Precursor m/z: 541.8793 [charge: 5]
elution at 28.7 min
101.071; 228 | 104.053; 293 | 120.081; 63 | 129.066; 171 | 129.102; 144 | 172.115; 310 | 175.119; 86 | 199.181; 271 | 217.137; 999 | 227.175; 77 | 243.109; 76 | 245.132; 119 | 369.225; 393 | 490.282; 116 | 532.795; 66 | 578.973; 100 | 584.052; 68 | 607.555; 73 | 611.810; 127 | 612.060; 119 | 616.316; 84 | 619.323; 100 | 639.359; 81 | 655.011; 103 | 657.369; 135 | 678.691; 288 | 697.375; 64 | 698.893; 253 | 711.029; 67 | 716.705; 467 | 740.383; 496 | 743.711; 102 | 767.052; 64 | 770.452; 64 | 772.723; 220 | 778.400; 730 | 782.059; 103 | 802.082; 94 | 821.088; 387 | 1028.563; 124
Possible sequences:
* MIGANANAIDRGEDRNLFKEAMLR, 0.99
Mods: none
Elemental formula: C113H189N37O36S2
Calculated mass: 2704.3537 Da
Precursor mass error: +2.4 ppm
Share of listed intensity explained: 63%
Protein: Carbamoyl phosphate synthase large chain (carB, B2URJ1)
Species: Akkermansia muciniphila
Precursor neutral mass: 2704.360 Da
Marked peaks:
101.071: int GA-CO
104.053: imm M
120.081: imm F
129.066: int GA
175.119: y1
217.137: a2
243.109: int GAN
245.132: b2
490.282: y4
578.973: y14³⁺
619.323: y5
639.359: y10²⁺
655.011: y16³⁺
678.691: y17³⁺
716.705: y18³⁺
740.383: y19³⁺
778.400: y20³⁺
802.082: y21³⁺
821.088: y22³⁺

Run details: Sample species: Akkermansia muciniphila ATCC BAA-835. The protease used was trypsin. Instrument = Orbitrap Exploris 480; fragmentation = HCD.